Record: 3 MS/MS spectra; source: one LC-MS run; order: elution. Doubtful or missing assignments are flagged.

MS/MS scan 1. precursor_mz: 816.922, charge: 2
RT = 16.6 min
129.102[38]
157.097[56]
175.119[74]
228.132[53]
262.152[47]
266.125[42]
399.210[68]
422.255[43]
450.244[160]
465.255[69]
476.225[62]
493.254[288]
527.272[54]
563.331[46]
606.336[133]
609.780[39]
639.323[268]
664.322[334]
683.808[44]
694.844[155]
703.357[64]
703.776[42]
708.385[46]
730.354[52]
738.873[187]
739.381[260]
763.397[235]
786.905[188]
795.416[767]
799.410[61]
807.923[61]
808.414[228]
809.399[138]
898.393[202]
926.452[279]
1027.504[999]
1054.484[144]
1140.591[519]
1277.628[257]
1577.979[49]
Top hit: [Carbamyl]-LAQHITYVHQHSR, probability 99%
Modified residues: carbamylation on the N-terminus; Neutral mass: 1631.829 Da
Fragment ions:
129.102[38] a1
157.097[56] b1
175.119[74] y1
228.132[53] b2
262.152[47] y2
266.125[42] QH internal
399.210[68] y3
422.255[43] ?
450.244[160] AQHI internal
465.255[69] a4
476.225[62] b4-NH3
493.254[288] b4
527.272[54] y4
563.331[46] ?
606.336[133] b5
609.780[39] ?
639.323[268] y10 2+
664.322[334] y5
683.808[44] ?
694.844[155] y11-NH3 2+
703.357[64] y11 2+
703.776[42] ?
708.385[46] ?
730.354[52] y12-NH3 2+
738.873[187] y12 2+
739.381[260] y12 2+ isotope
763.397[235] y6
786.905[188] ?
795.416[767] ?
799.410[61] ?
807.923[61] parent-H2O 2+
808.414[228] parent-NH3 2+
809.399[138] ?
898.393[202] ?
926.452[279] y7
1027.504[999] y8
1054.484[144] ?
1140.591[519] y9
1277.628[257] y10
1577.979[49] ?

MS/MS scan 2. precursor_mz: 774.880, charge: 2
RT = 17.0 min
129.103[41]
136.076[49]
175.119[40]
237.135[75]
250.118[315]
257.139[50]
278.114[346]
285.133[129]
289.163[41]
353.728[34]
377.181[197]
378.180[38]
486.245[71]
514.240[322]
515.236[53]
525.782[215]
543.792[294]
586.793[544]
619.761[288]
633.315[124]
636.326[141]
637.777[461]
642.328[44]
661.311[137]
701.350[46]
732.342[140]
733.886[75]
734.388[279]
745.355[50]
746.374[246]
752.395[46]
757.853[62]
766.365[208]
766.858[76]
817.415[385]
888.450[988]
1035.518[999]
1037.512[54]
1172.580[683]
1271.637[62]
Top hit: NYVHFAATQVQ[Deamidated]NR, probability 60%; alternatively NYVHFAATQ[Deamidated]VQNR, probability 35%
Neutral mass: 1547.745 Da
Fragment ions, assuming the first:
129.103[41] ?
136.076[49] imm. Y
175.119[40] y1
237.135[75] VH internal
250.118[315] a2
257.139[50] HF-CO internal
278.114[346] b2
285.133[129] HF internal
289.163[41] y2
353.728[34] ?
377.181[197] b3
378.180[38] ?
486.245[71] a4
514.240[322] b4
515.236[53] ?
525.782[215] ?
543.792[294] ?
586.793[544] y10 2+
619.761[288] ?
633.315[124] a5
636.326[141] y11 2+
637.777[461] ?
642.328[44] ?
661.311[137] b5
701.350[46] ?
732.342[140] b6
733.886[75] ?
734.388[279] ?
745.355[50] ?
746.374[246] y6
752.395[46] ?
757.853[62] ?
766.365[208] parent-NH3 2+
766.858[76] ?
817.415[385] y7
888.450[988] y8
1035.518[999] y9
1037.512[54] ?
1172.580[683] y10
1271.637[62] y11

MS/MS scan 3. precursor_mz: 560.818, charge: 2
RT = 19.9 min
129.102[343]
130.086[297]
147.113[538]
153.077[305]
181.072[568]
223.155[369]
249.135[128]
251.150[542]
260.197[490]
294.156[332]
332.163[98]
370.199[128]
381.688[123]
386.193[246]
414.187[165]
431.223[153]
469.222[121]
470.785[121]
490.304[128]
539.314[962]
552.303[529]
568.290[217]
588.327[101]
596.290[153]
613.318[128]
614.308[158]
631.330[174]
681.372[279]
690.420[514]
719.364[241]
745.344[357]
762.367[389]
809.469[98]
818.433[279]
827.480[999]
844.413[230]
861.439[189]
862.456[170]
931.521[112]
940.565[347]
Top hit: [Carbamyl]-HLHSIMVLK, probability 99%
Modified residues: carbamylation on the N-terminus; Neutral mass: 1119.621 Da
Fragment ions:
129.102[343] y1-H2O
130.086[297] y1-NH3
147.113[538] y1
153.077[305] a1
181.072[568] b1
223.155[369] LH-CO internal
249.135[128] ?
251.150[542] LH internal
260.197[490] y2
294.156[332] b2
332.163[98] SIM internal
370.199[128] ?
381.688[123] b6 2+
386.193[246] ?
414.187[165] ?
431.223[153] ?
469.222[121] HSIM internal
470.785[121] y8 2+
490.304[128] y4
539.314[962] ?
552.303[529] parent-NH3 2+
568.290[217] ?
588.327[101] ?
596.290[153] ?
613.318[128] b5-H2O
614.308[158] ?
631.330[174] b5
681.372[279] ?
690.420[514] y6
719.364[241] ?
745.344[357] ?
762.367[389] b6
809.469[98] y7-H2O
818.433[279] ?
827.480[999] y7
844.413[230] ?
861.439[189] b7
862.456[170] ?
931.521[112] ?
940.565[347] y8

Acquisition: Organism(s): Homo sapiens. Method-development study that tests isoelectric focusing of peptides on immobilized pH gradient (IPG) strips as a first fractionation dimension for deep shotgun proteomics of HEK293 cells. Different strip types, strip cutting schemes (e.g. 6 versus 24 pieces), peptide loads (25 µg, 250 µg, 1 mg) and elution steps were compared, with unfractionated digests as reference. Recorded for this sample: run type: fraction series; strain: HEK293; material: cells; fraction: 18. Protein cleavage by trypsin. MS/MS fragmentation: HCD.